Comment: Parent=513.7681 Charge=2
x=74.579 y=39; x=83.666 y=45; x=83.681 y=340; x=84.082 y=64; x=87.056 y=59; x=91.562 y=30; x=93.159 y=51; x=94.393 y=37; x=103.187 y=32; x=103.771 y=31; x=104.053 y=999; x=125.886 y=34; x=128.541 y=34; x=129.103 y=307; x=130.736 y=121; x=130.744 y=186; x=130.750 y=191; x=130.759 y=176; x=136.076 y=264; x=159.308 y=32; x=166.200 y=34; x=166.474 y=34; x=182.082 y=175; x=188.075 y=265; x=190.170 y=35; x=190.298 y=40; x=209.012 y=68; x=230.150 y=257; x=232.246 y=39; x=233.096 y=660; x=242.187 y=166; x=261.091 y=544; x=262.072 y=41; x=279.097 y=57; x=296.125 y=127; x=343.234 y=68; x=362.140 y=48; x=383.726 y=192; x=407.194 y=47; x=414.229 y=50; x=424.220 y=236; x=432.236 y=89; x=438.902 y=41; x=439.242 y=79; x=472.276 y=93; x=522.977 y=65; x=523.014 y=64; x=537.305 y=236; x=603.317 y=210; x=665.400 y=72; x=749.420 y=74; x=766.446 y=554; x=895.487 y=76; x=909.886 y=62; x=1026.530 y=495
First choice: METKIKNY [almost certain, 99%]
PTMs: none
Elemental formula: C45H75N11O14S
Calculated monoisotopic mass: 1025.5216 Da
Intensity explained: 70%
Backbone bonds with an ion: 7 of 7
Species: Homo sapiens
Precursor neutral mass: 1025.522 Da
Order not fixed by the main ion series: none
Interpreted peaks: 104.053 imm M | 233.096 a2 | 766.446 y6 | 261.091 b2 | 1026.530 parent | 136.076 imm Y | 230.150 internal TK | 537.305 y4 | 424.220 y3 | 603.317 b5 | 383.726 y6^2 | 182.082 y1 | 242.187 internal KI | 296.125 y2 | 472.276 internal ETKI | 439.242 y7-H2O^2 | 895.487 y7 | 749.420 y6-NH3 | 665.400 y5 | 343.234 internal TKI | 84.082 imm K-NH3 | 87.056 imm N | 279.097 y2-NH3 | 414.229 b7-H2O^2 | 362.140 b3 | 407.194 y3-NH3

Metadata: The origin of the sample is Homo sapiens. Sample conditions: material: lung tumor tissue; clinical group: non-small cell lung carcinoma; extract: MHC class I immunoprecipitation (W6/32), eluted peptides. Protease digestion: not performed. Instrument = orbitrap.